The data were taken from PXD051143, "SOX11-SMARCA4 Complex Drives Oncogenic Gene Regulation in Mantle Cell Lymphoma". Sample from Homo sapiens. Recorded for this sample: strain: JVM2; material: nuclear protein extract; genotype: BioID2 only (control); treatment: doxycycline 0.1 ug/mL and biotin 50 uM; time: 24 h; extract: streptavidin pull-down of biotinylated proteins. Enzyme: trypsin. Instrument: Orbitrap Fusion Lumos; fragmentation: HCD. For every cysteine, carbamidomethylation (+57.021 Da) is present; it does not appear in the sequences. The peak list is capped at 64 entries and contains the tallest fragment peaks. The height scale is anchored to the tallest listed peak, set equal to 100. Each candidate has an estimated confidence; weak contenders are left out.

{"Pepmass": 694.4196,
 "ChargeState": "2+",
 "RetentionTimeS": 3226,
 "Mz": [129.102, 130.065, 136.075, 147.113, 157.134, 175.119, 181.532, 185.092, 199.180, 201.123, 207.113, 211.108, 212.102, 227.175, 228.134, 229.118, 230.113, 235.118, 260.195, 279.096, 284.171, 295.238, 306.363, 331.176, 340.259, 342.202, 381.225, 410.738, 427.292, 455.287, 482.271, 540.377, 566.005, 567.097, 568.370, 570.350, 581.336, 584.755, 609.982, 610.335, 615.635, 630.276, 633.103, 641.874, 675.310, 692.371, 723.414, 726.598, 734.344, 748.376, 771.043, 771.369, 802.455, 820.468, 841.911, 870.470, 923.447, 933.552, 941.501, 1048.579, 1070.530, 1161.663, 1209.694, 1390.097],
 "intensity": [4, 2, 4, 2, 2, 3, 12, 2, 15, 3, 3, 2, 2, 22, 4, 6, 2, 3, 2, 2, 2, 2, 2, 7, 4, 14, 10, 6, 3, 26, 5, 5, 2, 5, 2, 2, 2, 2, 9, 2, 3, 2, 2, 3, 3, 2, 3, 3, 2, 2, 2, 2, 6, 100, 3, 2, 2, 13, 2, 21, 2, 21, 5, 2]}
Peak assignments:
y1	147.113
y2	284.171
y3	381.225
y4	482.271
y5	610.335
y6	723.414
y7	820.468
y7^2	410.738
y8	933.552
y9	1048.579
y10	1161.663
y10^2	581.336
b2	227.175
b3	340.259
b4	455.287
b5	568.370
y1-H2O	129.102
y7-H2O	802.455
a2	199.180
a4	427.292
a5	540.377
internal LD-CO	201.123
internal QT-H2O	212.102
internal LD	229.118
internal QT	230.113
internal PH	235.118
internal LLD	342.202
Call: LLLDIPLQTPHK
Assignment confidence: very strong, 99%
Mods: none; Calculated monoisotopic mass: 1386.8235 Da; Error: +0.8 ppm; Intensity explained: 73%; Bonds covered: 10 of 11; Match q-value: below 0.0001